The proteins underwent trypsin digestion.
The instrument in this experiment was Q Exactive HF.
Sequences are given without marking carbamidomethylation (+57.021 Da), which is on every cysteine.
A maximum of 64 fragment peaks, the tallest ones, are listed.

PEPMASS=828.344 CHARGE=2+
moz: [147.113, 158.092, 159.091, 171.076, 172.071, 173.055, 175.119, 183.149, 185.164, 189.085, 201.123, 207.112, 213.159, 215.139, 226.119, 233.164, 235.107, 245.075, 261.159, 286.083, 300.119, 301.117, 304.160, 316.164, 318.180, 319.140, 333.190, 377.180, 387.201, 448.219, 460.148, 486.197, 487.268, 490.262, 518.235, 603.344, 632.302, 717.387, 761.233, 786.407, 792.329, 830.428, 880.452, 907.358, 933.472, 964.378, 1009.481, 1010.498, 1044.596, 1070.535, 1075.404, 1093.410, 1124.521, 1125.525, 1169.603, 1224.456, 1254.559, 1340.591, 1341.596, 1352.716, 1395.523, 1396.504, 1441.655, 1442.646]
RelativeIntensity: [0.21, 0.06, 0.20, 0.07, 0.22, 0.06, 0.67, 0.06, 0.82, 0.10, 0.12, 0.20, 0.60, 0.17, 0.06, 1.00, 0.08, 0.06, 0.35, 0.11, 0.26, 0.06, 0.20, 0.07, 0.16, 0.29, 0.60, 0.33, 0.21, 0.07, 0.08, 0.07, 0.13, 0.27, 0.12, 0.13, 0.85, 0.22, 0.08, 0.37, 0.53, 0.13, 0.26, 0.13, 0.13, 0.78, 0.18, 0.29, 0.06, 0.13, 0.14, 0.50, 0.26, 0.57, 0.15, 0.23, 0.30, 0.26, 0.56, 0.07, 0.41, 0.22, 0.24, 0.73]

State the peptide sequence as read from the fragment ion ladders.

Precursor m/z 828.344, charge 2+, neutral mass 1654.673 Da.

Stepping through the y ions from the C-terminus, beginning from water plus a proton (19.018):
y1 147.113: +128.095 = K
y2 333.190: +186.077 = W
y3 448.219: +115.029 = D
y5 632.302: +184.083 = a mass that would fit P + S
y6 792.329: +160.027 = C(+57.02)
y7 907.358: +115.029 = D
y8 964.378: +57.020 = G
y9 1093.410: +129.032 = E
y10 1224.456: +131.046 = M
y12 1395.523: +171.067 = a mass that would fit G + N
From the final y ion to the whole peptide (MH+): 260.16 = a mass that would fit F + L/I

b series from the N-terminal end, starting value H+ (1.007):
b2 261.159: +260.152 = a mass that would fit F + L/I
b3 318.180: +57.021 = G

The complement of y 1224.456 lies 114.05 from b 318.180: N

These singly charged ions give only part of the sequence: {260.152}GNMEGDC{184.083}DWK.

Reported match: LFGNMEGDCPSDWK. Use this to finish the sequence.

260.152 Da is LF, whose residues add up to 260.152.
184.083 Da is PS, whose residues add up to 184.085.
Whole peptide: calculated 1654.676 Da, measured 1654.673.

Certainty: 99%
Peak assignments:
147.113: y1
159.091: immonium W
233.164: a2
261.159: b2
300.119: internal PSD
316.164: y2-NH3
318.180: b3
319.140: internal FGN
333.190: y2
448.219: y3
460.148: internal DCPS
486.197: internal PSDW
632.302: y5
792.329: y6
907.358: y7
964.378: y8
1075.404: y9-H2O
1093.410: y9
1224.456: y10
1395.523: y12